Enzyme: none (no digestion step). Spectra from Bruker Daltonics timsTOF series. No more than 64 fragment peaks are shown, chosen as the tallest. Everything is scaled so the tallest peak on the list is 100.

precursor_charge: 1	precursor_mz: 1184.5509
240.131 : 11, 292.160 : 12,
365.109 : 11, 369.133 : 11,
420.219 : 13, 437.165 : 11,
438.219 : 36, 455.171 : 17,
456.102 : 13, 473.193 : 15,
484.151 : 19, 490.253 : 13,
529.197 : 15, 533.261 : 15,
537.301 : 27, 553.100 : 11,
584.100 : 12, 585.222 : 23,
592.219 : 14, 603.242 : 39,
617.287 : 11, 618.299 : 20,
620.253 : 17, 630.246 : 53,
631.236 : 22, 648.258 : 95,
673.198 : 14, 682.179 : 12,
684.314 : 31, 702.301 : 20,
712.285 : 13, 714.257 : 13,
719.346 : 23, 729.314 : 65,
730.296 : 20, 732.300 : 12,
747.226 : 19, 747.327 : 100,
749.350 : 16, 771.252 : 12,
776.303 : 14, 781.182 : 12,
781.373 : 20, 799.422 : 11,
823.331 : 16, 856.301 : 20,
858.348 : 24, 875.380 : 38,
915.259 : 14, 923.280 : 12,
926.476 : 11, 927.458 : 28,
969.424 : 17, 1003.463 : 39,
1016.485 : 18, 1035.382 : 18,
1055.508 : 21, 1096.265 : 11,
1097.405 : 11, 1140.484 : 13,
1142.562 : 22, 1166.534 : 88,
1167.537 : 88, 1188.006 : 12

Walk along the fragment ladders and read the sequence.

Precursor record: m/z 1184.5509 | charge 1+ | neutral mass 1183.544 Da.

Start at 19.018 (water plus a proton) and follow the y series from the C-terminus:
y(n) 537.301: +518.283 = a gap (residues unknown)
y(n) 926.476: +389.175 = a gap (residues unknown)
y(n) 1055.508: +129.032 = E
Gap between the last y ion and the whole peptide (MH+): 129.04 = E

The b series is read from the N-terminus and starts from a proton (1.007):
b(n) 648.258: +647.251 = a gap (residues unknown)
b(n) 747.327: +99.069 = V
b(n) 875.380: +128.053 = Q
b(n) 1003.463: +128.083 = K
Taking water and the last b ion from MH+ leaves 163.08 = Y

These steps get as far as EE(389.175 Da)VQKY, leaving the gaps open.

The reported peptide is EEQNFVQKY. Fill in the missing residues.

389.175: QNF, 389.170 by calculation
Whole peptide: calculated 1183.551 Da, measured 1183.544.

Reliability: very high
Marked peaks: y2-H2O = 292.160, y3-H2O = 420.219, y4 = 537.301, b5-H2O = 630.246, b5-NH3 = 631.236, b5 = 648.258, b6-H2O = 729.314, b6-NH3 = 730.296, b6 = 747.327, y6-NH3 = 781.373, b7-NH3 = 858.348, b7 = 875.380, y7 = 926.476, b8 = 1003.463, y8 = 1055.508, precursor-H2O = 1166.534, precursor-NH3 = 1167.537